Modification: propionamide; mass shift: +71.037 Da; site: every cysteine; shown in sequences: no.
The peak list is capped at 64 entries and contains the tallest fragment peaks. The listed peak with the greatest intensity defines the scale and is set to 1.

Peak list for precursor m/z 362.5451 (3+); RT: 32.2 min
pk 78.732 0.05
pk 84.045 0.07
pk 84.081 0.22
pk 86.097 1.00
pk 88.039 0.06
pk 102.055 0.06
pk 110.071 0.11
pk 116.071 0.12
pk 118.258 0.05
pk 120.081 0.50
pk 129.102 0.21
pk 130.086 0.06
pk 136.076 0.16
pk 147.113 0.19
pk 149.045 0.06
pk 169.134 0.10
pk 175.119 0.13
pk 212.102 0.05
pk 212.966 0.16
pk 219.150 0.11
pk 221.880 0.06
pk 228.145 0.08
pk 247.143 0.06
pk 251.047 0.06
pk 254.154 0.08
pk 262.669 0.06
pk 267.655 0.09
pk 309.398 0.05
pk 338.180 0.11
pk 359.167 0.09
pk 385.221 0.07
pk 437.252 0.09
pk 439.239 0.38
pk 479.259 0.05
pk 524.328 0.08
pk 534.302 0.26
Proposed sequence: ARPNIPVYR
Conf.: confident
Theoretical neutral mass: 1084.6142 Da | Explained intensity: 46% | Protein's organism: Bos taurus | Observed mass: 1084.613 Da
Interpreted peaks:
  86.10 imm(L/I)
  439.24 b4
  534.30 y4
  136.08 imm(Y)
  175.12 y1
  338.18 y2
  437.25 y3
  267.66 y4^2
  228.15 b2
  212.10 int. PN

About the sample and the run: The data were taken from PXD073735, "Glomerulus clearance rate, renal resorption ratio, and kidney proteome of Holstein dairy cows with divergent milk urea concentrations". The biological source of the sample is Bos taurus. Experimental condition: strain: German Holstein; material: kidney cortex and medulla; medium: total mixed ration, 15% crude protein. Proteins were cut into peptides with trypsin. Instrument used: Q Exactive HF.